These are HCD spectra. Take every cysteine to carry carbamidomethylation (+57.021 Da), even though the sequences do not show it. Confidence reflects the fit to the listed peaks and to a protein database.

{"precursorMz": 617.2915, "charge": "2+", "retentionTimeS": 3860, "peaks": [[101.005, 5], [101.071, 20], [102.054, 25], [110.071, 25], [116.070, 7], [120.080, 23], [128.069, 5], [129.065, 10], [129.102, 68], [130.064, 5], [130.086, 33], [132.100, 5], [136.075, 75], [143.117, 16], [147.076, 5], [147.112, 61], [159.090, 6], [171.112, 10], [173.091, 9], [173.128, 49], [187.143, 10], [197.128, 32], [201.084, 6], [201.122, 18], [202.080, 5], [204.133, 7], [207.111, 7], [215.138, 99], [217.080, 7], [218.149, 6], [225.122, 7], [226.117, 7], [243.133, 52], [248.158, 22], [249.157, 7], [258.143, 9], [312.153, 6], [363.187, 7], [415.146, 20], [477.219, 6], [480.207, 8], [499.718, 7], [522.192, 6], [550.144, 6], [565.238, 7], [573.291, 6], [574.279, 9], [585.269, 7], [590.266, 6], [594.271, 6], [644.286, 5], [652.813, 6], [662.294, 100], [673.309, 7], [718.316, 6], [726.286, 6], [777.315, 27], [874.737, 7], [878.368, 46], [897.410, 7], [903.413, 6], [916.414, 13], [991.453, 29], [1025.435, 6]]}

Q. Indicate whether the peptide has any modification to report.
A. No.

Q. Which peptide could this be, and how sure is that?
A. EILTDPSDDTK
Posterior probability: 0.99

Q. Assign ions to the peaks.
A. 102.054 = a1; 129.102 = y1-H2O; 130.086 = y1-NH3; 147.112 = y1; 215.138 = a2; 217.080 = int(TD); 225.122 = b2-H2O; 243.133 = b2; 248.158 = y2; 363.187 = y3; 415.146 = int(DPSD); 565.238 = y5; 644.286 = y6-H2O; 662.294 = y6; 777.315 = y7; 878.368 = y8; 991.453 = y9

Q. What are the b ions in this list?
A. b2.

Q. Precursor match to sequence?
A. Compared with the calculated m/z (617.2959), the error amounts to -7.1 ppm.